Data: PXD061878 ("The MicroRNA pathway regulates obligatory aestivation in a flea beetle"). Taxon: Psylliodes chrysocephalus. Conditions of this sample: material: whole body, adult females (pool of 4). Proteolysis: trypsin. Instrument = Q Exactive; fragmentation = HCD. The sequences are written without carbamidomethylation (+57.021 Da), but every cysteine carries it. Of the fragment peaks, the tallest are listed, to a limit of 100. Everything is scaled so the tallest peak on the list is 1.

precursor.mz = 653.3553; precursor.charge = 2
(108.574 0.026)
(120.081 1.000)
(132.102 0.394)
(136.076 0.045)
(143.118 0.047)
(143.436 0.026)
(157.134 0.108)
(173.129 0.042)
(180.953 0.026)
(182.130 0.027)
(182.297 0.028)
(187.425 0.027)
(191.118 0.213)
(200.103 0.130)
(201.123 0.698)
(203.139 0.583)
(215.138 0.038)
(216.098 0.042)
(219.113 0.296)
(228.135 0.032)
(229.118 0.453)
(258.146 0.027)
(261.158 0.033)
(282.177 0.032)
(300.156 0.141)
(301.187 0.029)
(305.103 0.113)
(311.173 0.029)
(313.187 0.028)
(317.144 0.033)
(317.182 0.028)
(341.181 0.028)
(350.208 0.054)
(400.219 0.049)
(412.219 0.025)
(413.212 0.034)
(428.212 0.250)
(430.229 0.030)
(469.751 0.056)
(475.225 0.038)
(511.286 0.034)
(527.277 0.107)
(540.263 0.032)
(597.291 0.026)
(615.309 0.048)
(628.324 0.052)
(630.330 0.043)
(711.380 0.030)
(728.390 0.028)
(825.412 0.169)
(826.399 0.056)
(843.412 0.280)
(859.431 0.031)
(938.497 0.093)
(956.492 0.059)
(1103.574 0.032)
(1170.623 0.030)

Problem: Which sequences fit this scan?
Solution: DIAQVTNTLFAL (99%)

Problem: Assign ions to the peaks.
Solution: 120.081: Imm-F, 201.123: a2+, 203.139: y2+, 229.118: b2+, 132.102: y1+, 219.113: internal-FA, 843.412: b8+, 428.212: b4+, 191.118: internal-FA-CO, 825.412: b8-H2O+, 300.156: b3+, 200.103: internal-AQ, 527.277: b5+, 938.497: b9-H2O+, 956.492: b9+, 826.399: b8-NH3+, 350.208: y3+, 628.324: b6+, 400.219: a4+, 216.098: internal-TN, 215.138: internal-TL, 317.144: internal-TNT, 261.158: internal-LF, 228.135: internal-QV, 1103.574: b10+, 430.229: internal-TNTL, 313.187: internal-IAQ

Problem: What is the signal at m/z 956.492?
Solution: m/z 956.492 is identified as b9+, representing the first 9 residues (DIAQVTNTL), charge 1+.

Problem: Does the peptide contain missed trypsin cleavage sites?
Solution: None present.

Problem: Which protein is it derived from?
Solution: Calponin-homology (CH) domain-containing protein (PSYICH_LOCUS7591, A0A9P0CUG5), residues 107 to 118.